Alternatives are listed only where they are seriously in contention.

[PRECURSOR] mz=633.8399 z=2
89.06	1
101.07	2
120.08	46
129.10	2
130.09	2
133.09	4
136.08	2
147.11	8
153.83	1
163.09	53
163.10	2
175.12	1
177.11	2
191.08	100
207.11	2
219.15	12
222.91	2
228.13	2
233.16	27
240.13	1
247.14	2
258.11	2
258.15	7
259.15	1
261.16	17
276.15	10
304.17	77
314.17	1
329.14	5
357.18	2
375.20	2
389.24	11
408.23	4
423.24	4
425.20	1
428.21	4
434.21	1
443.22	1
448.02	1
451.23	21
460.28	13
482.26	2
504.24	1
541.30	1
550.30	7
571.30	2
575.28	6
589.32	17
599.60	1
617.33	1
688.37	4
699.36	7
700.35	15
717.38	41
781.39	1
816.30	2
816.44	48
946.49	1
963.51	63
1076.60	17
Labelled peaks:
  147.11 y1 +K
  276.15 y2 +E
  389.24 y3 +I
  460.28 y4 +A
  589.32 y5 +E
  717.38 y6 +Q
  816.44 y7 +V
  963.51 y8 +F
  482.26 y8++
  1076.60 y9 +L
  191.08 b1 +[Carbamyl]-F
  304.17 b2 +L
  451.23 b3 +F
  550.30 b4 +V
  129.10 y1-H2O
  130.09 y1-NH3
  258.15 y2-H2O
  699.36 y6-H2O
  700.35 y6-NH3
  946.49 y8-NH3
  163.09 a1
  423.24 a3
  219.15 FV-CO internal
  228.13 VQ internal
  233.16 LF-CO internal
  247.14 FV internal
  258.11 QE internal
  261.16 LF internal
  314.17 EAI internal
  329.14 QEA internal
  357.18 VQE internal
  375.20 FVQ internal
  428.21 VQEA internal
  443.22 EAIE internal
  504.24 FVQE internal
  101.07 Q immonium
  120.08 F immonium
First choice: [Carbamyl]-FLFVQEAIEK - fairly high
Mods: carbamylation on the N-terminus; Mass error: -0.3 ppm; Share of listed intensity explained: 93%; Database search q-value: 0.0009; Protein match: Ribulose bisphosphate carboxylase large chain (cbbL, P54205); Precursor neutral mass: 1265.665 Da

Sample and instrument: Source organism: Synechocystis sp. PCC 6803 substr. GT-S. Sample details: treatment: BS3 chemical cross-linking. The digesting enzyme was trypsin. Instrument used: Q Exactive HF.